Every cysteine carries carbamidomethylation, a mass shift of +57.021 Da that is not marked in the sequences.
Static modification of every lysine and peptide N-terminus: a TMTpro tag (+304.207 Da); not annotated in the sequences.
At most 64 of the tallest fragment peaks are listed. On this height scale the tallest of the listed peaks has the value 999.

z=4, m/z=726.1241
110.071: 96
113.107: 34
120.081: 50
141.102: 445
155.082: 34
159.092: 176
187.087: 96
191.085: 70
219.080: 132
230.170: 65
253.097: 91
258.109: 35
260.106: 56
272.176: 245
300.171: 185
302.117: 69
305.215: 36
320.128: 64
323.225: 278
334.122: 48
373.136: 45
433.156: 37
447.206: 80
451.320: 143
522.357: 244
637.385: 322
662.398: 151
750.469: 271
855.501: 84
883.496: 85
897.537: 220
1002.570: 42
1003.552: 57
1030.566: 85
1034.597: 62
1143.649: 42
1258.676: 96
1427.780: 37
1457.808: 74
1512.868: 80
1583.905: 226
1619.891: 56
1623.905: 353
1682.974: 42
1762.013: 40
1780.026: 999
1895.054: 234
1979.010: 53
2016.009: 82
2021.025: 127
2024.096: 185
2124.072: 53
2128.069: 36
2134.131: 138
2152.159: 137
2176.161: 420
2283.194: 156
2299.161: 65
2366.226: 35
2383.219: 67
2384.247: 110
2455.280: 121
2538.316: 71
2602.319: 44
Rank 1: LWM(+15.99)ATMQEDPVASSHFIDAK
Certainty: moderate
Also possible: LWMATM(+15.99)QEDPVASSHFIDAK - very low
The peaks do not settle the modification site.
Species: Rattus norvegicus
Measured neutral mass: 2900.467 Da
Peak identities for the first candidate: H immonium (110.071), F immonium (120.081), W immonium (159.092), int(M(+15.99)AT-H2O) (302.117), cleaved tag (305.215), int(M(+15.99)AT) (320.128), int(QED) (373.136), y1 (451.320), y2 (522.357), y3 (637.385), y4 (750.469), y5 (897.537), y6 (1034.597), y11-H2O (1457.808)

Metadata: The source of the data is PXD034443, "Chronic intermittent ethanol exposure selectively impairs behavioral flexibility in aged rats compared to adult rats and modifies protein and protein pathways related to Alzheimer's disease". Sampled organism(s): Rattus norvegicus. Proteins were cut into peptides with trypsin. MS instrument: Q Exactive HF.